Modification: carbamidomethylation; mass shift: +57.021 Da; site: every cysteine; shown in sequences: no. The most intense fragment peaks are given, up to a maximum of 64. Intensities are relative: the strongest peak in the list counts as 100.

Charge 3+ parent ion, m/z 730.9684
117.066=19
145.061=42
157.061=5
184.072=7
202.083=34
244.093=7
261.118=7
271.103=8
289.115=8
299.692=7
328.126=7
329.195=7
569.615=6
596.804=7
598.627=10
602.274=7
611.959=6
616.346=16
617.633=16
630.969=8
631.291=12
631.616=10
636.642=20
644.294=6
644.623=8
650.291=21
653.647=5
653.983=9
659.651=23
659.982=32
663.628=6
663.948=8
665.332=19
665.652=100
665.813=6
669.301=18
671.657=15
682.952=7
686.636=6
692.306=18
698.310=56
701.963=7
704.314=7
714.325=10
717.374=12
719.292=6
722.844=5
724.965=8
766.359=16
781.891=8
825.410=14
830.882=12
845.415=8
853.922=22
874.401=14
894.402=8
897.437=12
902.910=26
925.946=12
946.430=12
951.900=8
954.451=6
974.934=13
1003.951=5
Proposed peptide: SGGSGSESDHTTRS(+79.97)S(+79.97)LRGPR
Certainty: long shot
Not ruled out: SGGSGSESDHT(+79.97)TRSS(+79.97)LRGPR [long shot]; SGGSGSESDHTT(+79.97)RSS(+79.97)LRGPR [long shot]; SGGSGSESDHT(+79.97)TRS(+79.97)SLRGPR [long shot]
Observed mass: 2189.883 Da
Fragment annotation for the first candidate:
329.20,y3
299.69,y5²⁺
714.33,y11²⁺
951.90,y16²⁺
663.95,y17³⁺
682.95,y18³⁺
701.96,y19³⁺
145.06,b2
202.08,b3
289.12,b4
596.80,y10-H3PO4²⁺
665.33,y11-H3PO4²⁺
722.84,y12-H3PO4²⁺
766.36,y13-H3PO4²⁺
830.88,y14-H3PO4²⁺
874.40,y15-H3PO4²⁺
902.91,y16-H3PO4²⁺
946.43,y17-H3PO4²⁺
974.93,y18-H3PO4²⁺
184.07,b3-H2O
271.10,b4-H2O
328.13,b5-H2O
117.07,a2
261.12,a4
698.31,parent-H3PO4³⁺
724.97,parent-H2O³⁺

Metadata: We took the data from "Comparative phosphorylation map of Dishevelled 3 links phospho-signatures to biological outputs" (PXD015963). The sample was prepared from Homo sapiens. The digestion used trypsin. Fragmentation: HCD; instrument: LTQ Orbitrap Elite.